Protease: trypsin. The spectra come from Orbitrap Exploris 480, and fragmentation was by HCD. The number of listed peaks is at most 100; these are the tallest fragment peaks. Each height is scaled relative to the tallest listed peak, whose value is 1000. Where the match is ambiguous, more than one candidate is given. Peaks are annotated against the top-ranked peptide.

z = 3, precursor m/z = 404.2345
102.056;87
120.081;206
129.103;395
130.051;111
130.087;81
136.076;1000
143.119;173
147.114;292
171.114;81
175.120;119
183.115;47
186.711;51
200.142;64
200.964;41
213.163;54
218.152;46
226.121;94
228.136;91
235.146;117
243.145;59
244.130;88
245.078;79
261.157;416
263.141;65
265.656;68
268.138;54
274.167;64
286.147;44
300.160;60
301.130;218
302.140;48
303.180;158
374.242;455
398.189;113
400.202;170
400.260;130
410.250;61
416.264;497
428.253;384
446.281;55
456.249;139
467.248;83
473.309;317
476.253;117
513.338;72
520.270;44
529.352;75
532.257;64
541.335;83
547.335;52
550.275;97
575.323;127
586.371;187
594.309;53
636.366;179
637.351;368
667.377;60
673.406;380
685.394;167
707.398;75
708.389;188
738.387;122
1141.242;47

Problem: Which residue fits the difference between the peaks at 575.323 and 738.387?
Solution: The interval measures 163.064 and matches tyrosine (Y), residue mass 163.063.

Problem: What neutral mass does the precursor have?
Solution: 1209.682 Da, calculated as (m/z − 1.00728) × 3.

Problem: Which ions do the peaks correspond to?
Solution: 147.11 -> y1+ +K | 261.16 -> y2+ +N | 374.24 -> y3+ +L | 473.31 -> y4+ +V | 476.25 -> b4+ | 575.32 -> b5+ +V | 738.39 -> b6+ +Y | 129.10 -> y1-H2O+ | 130.09 -> y1-NH3+ | 243.15 -> y2-H2O+ | 244.13 -> y2-NH3+ | 300.16 -> internal AEV | 428.25 -> internal KAEV | 102.06 -> Imm-E | 120.08 -> Imm-F | 136.08 -> Imm-Y

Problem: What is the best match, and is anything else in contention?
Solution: {"FKAEVYVLNK": "99%"}

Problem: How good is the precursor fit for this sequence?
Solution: Against the calculated m/z of 404.2325, the error is +4.9 ppm.